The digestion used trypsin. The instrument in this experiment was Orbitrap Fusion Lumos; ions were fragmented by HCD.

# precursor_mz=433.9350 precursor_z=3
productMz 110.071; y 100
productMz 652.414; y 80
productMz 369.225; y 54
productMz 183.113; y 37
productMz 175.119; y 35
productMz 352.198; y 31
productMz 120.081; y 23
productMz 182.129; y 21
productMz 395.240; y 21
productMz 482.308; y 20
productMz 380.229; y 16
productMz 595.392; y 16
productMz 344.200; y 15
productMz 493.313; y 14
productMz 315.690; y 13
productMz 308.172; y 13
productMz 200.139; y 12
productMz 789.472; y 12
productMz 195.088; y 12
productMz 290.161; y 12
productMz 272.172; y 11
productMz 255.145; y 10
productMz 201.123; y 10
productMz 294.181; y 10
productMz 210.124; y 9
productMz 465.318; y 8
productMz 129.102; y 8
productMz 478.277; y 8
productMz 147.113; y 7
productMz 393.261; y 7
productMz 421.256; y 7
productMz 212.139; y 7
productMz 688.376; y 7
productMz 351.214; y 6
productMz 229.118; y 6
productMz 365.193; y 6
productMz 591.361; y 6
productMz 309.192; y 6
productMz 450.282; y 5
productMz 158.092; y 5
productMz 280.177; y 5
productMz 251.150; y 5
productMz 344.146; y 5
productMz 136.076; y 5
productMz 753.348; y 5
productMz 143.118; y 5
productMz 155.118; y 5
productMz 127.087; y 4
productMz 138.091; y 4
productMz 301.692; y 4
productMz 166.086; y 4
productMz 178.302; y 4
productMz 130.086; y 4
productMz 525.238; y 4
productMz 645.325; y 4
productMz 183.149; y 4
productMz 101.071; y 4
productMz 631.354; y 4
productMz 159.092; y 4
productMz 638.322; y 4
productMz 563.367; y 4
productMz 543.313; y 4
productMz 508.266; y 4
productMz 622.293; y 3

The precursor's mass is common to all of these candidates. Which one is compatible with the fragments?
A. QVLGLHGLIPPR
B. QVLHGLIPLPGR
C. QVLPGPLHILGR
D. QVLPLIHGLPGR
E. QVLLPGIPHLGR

A fits best. Matched b and y ion counts: 8 for A, 3 for B, 1 for C, 1 for D and 1 for E.

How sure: very strong
Annotation:
- a1, 101.071
- immonium H, 110.071
- y1-NH3, 158.092
- y1, 175.119
- HG internal, 195.088
- a2, 200.139
- b2-H2O, 210.124
- LH internal, 251.150
- y2-NH3, 255.145
- y2, 272.172
- GLH internal, 308.172
- b6-H2O++, 315.690
- b7-H2O++, 344.200
- y3-H2O, 351.214
- y3-NH3, 352.198
- GLHG internal, 365.193
- y3, 369.225
- b4-H2O, 380.229
- y7++, 395.240
- LGLH internal, 421.256
- y4, 482.308
- b5-H2O, 493.313
- y5, 595.392
- b6-NH3, 631.354
- y6, 652.414
- b7-NH3, 688.376
- y7, 789.472